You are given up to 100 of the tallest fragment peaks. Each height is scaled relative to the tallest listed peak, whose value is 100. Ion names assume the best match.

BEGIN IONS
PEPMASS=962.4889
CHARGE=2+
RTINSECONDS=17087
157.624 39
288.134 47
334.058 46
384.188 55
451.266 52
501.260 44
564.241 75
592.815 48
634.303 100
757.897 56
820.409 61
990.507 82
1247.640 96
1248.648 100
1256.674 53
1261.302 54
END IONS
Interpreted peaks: 564.241 b7, 634.303 y5, 757.897 y15++, 820.409 y7, 990.507 y9, 1247.640 y12, 1248.648 y12 iso1
Best match: (-17.03)-QSPGGPGLGSLGISVTQEEK
Certainty: 90%
Alternative assignments: none
Molecular formula: C82H134N22O31 | Theoretical neutral mass: 1922.9585 Da | Share of listed intensity explained: 57% | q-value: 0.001 | Protein match: UV excision repair protein RAD23 (TRIADDRAFT_58050, B3S2J7) | Residues: 328-347 | Residues whose order the peaks leave open: Q1-G5, P6-G7, G9-L11, G12-I13, S14-V15, T16-K20

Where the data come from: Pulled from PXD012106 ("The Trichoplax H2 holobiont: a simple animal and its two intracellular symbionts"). The sample material stems from Trichoplax sp. H2. The sample: material: whole animals. The digest was prepared with trypsin. The measurements used Q Exactive as the mass spectrometer and HCD for fragmentation.